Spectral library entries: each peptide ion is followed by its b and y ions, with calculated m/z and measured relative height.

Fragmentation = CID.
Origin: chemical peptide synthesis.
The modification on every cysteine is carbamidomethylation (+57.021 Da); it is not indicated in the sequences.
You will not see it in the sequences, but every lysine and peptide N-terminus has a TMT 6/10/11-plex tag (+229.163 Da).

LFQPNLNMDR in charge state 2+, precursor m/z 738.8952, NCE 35
290.146 | 20 [y2]; 343.254 | 519 [b1]
421.186 | 30 [y3]; 430.208 | 10 [y7++]
490.323 | 480 [b2]; 535.229 | 80 [y4]
618.381 | 999 [b3]; 648.313 | 70 [y5]
715.434 | 10 [b4]; 762.356 | 50 [y6]
829.477 | 140 [b5]; 859.409 | 869 [y7]
942.561 | 180 [b6]; 987.468 | 250 [y8]
1056.604 | 130 [b7]; 1134.536 | 649 [y9]
1187.644 | 50 [b8]; 1302.671 | 689 [b9]

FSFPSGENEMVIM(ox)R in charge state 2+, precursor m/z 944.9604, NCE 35
464.271 | 333 [b2]; 611.339 | 666 [b3]
981.488 | 333 [b7]; 1224.573 | 333 [b9]
1278.582 | 999 [y11]

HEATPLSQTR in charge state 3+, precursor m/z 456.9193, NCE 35
175.119 | 60 [y1]; 248.639 | 70 [b2++]
276.167 | 20 [y2]; 284.158 | 150 [b3++]
302.674 | 20 [y5++]; 334.682 | 350 [b4++]
351.201 | 999 [y6++]; 367.229 | 70 [b1]
383.208 | 30 [b5++]; 401.725 | 120 [y7++]
404.225 | 40 [y3]; 437.243 | 100 [y8++]
439.750 | 160 [b6++]; 483.266 | 20 [b7++]
491.257 | 190 [y4]; 496.272 | 30 [b2]
501.764 | 10 [y9++]; 547.296 | 20 [b8++]
567.309 | 110 [b3]; 597.819 | 60 [b9++]
604.341 | 90 [y5]; 668.357 | 390 [b4]
701.394 | 320 [y6]; 802.442 | 30 [y7]

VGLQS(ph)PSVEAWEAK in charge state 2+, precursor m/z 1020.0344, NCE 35
329.239 | 30 [b1]; 376.276 | 200 [y1]
386.260 | 20 [b2]; 447.313 | 70 [y2]
499.344 | 80 [b3]; 574.811 | 20 [y8++]
576.355 | 70 [y3]; 623.337 | 20 [y9++]
627.403 | 100 [b4]; 706.837 | 30 [y10++]
762.435 | 120 [y4]; 770.866 | 40 [y11++]
794.401 | 20 [b5]; 827.408 | 60 [y12++]
833.472 | 130 [y5]; 891.454 | 100 [b6]
962.514 | 999 [y6]; 978.486 | 250 [b7]
1061.583 | 60 [y7]; 1077.554 | 50 [b8]
1148.615 | 70 [y8]; 1206.597 | 50 [b9]
1245.668 | 579 [y9]; 1277.634 | 30 [b10]
1412.666 | 30 [y10]; 1463.713 | 30 [b11]
1592.756 | 30 [b12]; 1663.793 | 40 [b13]
1710.830 | 10 [y13]

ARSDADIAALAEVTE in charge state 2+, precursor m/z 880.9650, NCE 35
301.207 | 20 [b1]; 457.308 | 40 [b2]
477.219 | 10 [y4]; 479.761 | 20 [b7++]
515.280 | 60 [b8++]; 544.340 | 10 [b3]
548.256 | 20 [y5]; 550.799 | 160 [b9++]
607.341 | 250 [b10++]; 642.859 | 340 [b11++]
659.367 | 100 [b4]; 661.340 | 50 [y6]
707.380 | 999 [b12++]; 730.405 | 50 [b5]
730.865 | 10 [y14++]; 732.377 | 20 [y7]
756.915 | 589 [b13++]; 803.415 | 40 [y8]
807.438 | 599 [b14++]; 845.431 | 260 [b6]
916.499 | 20 [y9]; 958.516 | 50 [b7]
1029.553 | 70 [b8]; 1031.526 | 10 [y10]
1100.590 | 90 [b9]; 1102.563 | 20 [y11]
1213.674 | 90 [b10]; 1284.711 | 50 [b11]
1304.622 | 10 [y13]; 1413.754 | 50 [b12]
1512.822 | 30 [b13]

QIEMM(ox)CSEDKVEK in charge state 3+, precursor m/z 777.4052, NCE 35
302.697 | 10 [y3++]; 358.229 | 151 [b1]
376.276 | 232 [y1]; 471.313 | 111 [b2]
481.326 | 999 [y4++]; 505.318 | 131 [y2]
538.839 | 252 [y5++]; 600.355 | 192 [b3]
603.361 | 71 [y6++]; 604.387 | 141 [y3]
646.877 | 101 [y7++]; 726.892 | 303 [y8++]
731.396 | 151 [b4]; 863.914 | 91 [b10++]
865.930 | 91 [y10++]; 878.431 | 40 [b5]
913.449 | 81 [b11++]; 930.451 | 101 [y11++]
961.645 | 50 [y4]; 977.970 | 262 [b12++]
986.993 | 242 [y12++]; 1038.462 | 40 [b6]
1076.672 | 20 [y5]; 1125.494 | 20 [b7]
1205.714 | 10 [y6]; 1254.537 | 71 [b8]
1292.746 | 20 [y7]; 1369.564 | 222 [b9]

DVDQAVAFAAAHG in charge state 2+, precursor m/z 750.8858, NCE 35
213.098 | 50 [y2]; 284.135 | 60 [y3]
287.143 | 40 [y6++]; 322.661 | 20 [y7++]
345.197 | 80 [b1]; 355.172 | 80 [y4]
372.195 | 90 [y8++]; 407.714 | 20 [y9++]
426.210 | 100 [y5]; 444.266 | 180 [b2]
471.743 | 60 [y10++]; 529.257 | 140 [y11++]
559.292 | 370 [b3]; 573.278 | 649 [y6]
578.791 | 120 [y12++]; 644.315 | 240 [y7]
687.351 | 559 [b4]; 713.370 | 999 [b12++]
743.383 | 60 [y8]; 758.388 | 150 [b5]
814.421 | 490 [y9]; 857.457 | 310 [b6]
928.494 | 519 [b7]; 942.479 | 160 [y10]
1057.506 | 100 [y11]; 1075.562 | 220 [b8]
1146.599 | 200 [b9]; 1156.575 | 50 [y12]
1217.636 | 430 [b10]; 1288.673 | 849 [b11]

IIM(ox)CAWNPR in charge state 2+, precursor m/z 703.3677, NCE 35
343.254 | 999 [b1]; 643.331 | 999 [y5]
1063.481 | 999 [y8]; 1134.564 | 500 [b7]

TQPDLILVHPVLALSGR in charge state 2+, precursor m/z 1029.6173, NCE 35
331.218 | 86 [b1]; 432.257 | 57 [y4]
459.276 | 342 [b2]; 503.294 | 200 [y5]
556.329 | 114 [b3]; 616.378 | 86 [y6]
623.871 | 57 [b9++]; 671.356 | 828 [b4]
672.398 | 171 [b10++]; 694.443 | 29 [y13++]
715.446 | 57 [y7]; 721.932 | 86 [b11++]
751.956 | 29 [y14++]; 778.474 | 143 [b12++]
784.440 | 371 [b5]; 800.483 | 114 [y15++]
812.499 | 799 [y8]; 813.993 | 371 [b13++]
870.535 | 86 [b14++]; 897.524 | 514 [b6]
914.051 | 86 [b15++]; 942.561 | 57 [b16++]
949.558 | 999 [y9]; 1010.608 | 514 [b7]
1048.626 | 400 [y10]; 1109.677 | 599 [b8]
1161.710 | 571 [y11]; 1246.736 | 400 [b9]
1274.794 | 257 [y12]; 1343.788 | 29 [b10]
1387.878 | 828 [y13]; 1442.857 | 29 [b11]
1502.905 | 143 [y14]; 1555.941 | 285 [b12]
1599.958 | 657 [y15]; 1626.978 | 86 [b13]
1728.017 | 57 [y16]; 1740.062 | 29 [b14]
1884.116 | 114 [b16]

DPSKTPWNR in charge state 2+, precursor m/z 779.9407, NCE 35
345.197 | 60 [b1]; 572.294 | 20 [y4]
607.846 | 999 [y8++]; 673.342 | 20 [y5]
692.885 | 20 [b8++]; 987.588 | 10 [b5]
1214.684 | 110 [y8]; 1384.763 | 20 [b8]

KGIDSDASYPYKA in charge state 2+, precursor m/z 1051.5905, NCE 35
447.313 | 60 [y2]; 537.813 | 10 [b6++]
572.298 | 30 [y8++]; 573.332 | 20 [b7++]
587.428 | 140 [b1]; 610.376 | 20 [y3]
615.814 | 10 [y9++]; 616.848 | 30 [b8++]
644.450 | 70 [b2]; 698.380 | 50 [b9++]
707.429 | 779 [y4]; 729.869 | 90 [y11++]
746.906 | 30 [b10++]; 757.534 | 80 [b3]
758.380 | 30 [y12++]; 828.438 | 30 [b11++]
870.492 | 110 [y5]; 872.561 | 999 [b4]
957.524 | 130 [y6]; 959.593 | 40 [b5]
1007.067 | 849 [b12++]; 1028.561 | 709 [y7]
1074.620 | 699 [b6]; 1143.588 | 50 [y8]
1145.657 | 100 [b7]; 1230.620 | 609 [y9]
1232.689 | 140 [b8]; 1345.647 | 70 [y10]
1395.752 | 280 [b9]; 1458.731 | 20 [y11]
1515.753 | 110 [y12]; 1655.868 | 40 [b11]

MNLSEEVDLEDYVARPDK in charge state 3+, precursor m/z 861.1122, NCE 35
361.211 | 146 [b1]; 372.732 | 42 [y4++]
376.276 | 978 [y1]; 408.250 | 42 [y5++]
457.785 | 62 [y6++]; 475.254 | 250 [b2]
491.303 | 62 [y2]; 539.316 | 146 [y7++]
588.355 | 874 [y3]; 675.370 | 208 [b4]
744.457 | 104 [y4]; 804.412 | 395 [b5]
815.494 | 187 [y5]; 824.941 | 500 [y12++]
914.562 | 83 [y6]; 933.455 | 354 [b6]
953.983 | 104 [y14++]; 997.491 | 541 [b15++]
1032.523 | 291 [b7]; 1046.017 | 42 [b16++]
1054.042 | 291 [y16++]; 1077.625 | 187 [y7]
1103.530 | 874 [b17++]; 1111.063 | 208 [y17++]
1147.550 | 999 [b8]; 1192.652 | 83 [y8]
1260.634 | 104 [b9]; 1321.695 | 62 [y9]
1389.677 | 187 [b10]; 1434.779 | 62 [y10]
1504.704 | 624 [b11]; 1549.806 | 62 [y11]
1667.767 | 42 [b12]; 1837.873 | 42 [b14]

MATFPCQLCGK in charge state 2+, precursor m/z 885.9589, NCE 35
361.211 | 90 [b1]; 376.276 | 80 [y1]
432.248 | 130 [b2]; 433.297 | 80 [y2]
533.295 | 250 [b3]; 546.281 | 20 [y7++]
593.328 | 140 [y3]; 619.815 | 10 [y8++]
680.364 | 320 [b4]; 706.412 | 100 [y4]
777.417 | 10 [b5]; 834.471 | 50 [y5]
937.447 | 30 [b6]; 994.501 | 50 [y6]
1065.506 | 70 [b7]; 1091.554 | 999 [y7]
1178.590 | 50 [b8]; 1238.622 | 150 [y8]
1338.621 | 30 [b9]; 1339.670 | 150 [y9]
1395.642 | 30 [b10]; 1410.707 | 130 [y10]